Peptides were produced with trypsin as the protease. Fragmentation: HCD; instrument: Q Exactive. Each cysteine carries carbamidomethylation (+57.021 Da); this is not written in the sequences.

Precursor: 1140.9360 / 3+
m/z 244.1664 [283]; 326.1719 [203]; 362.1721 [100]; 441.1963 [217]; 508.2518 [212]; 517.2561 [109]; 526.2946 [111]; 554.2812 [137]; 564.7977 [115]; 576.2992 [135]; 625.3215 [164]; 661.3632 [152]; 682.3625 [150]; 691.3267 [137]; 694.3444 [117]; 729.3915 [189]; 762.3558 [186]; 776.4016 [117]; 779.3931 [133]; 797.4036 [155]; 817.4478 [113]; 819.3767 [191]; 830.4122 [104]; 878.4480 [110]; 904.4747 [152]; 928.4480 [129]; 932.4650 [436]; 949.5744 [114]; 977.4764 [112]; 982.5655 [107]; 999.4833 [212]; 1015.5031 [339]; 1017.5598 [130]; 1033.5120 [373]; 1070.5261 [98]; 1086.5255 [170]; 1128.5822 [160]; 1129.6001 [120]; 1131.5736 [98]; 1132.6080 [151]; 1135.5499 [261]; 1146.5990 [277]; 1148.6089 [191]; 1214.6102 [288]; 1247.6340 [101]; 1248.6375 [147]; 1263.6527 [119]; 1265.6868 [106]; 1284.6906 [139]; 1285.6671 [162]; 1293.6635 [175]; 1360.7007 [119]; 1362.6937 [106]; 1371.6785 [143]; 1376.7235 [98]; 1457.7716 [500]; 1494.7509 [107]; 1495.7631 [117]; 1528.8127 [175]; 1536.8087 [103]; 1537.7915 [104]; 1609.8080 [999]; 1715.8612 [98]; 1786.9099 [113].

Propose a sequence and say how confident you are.
GPAAAAHDAGITIFSVGVAWAPLDDLKDMASKPK
Est. probability: 99%

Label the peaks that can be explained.
244.1664: y2, 661.3632: y6, 776.4016: y7, 1132.6080: y10, 1247.6340: y11, 1360.7007: y12, 1457.7716: y13, 729.3915: y13 2+, 1528.8127: y14, 576.2992: b7, 691.3267: b8, 762.3558: b9, 819.3767: b10, 932.4650: b11, 1033.5120: b12, 517.2561: b12 2+, 1146.5990: b13, 1293.6635: b14, 1129.6001: y21-NH3 2+, 1015.5031: b12-H2O, 508.2518: b12-H2O 2+, 1128.5822: b13-H2O, 564.7977: b13-H2O 2+, 1362.6937: b15-H2O, 326.1719: int. PLD, 441.1963: int. PLDD, 554.2812: int. PLDDL, 1248.6375: y11 M+1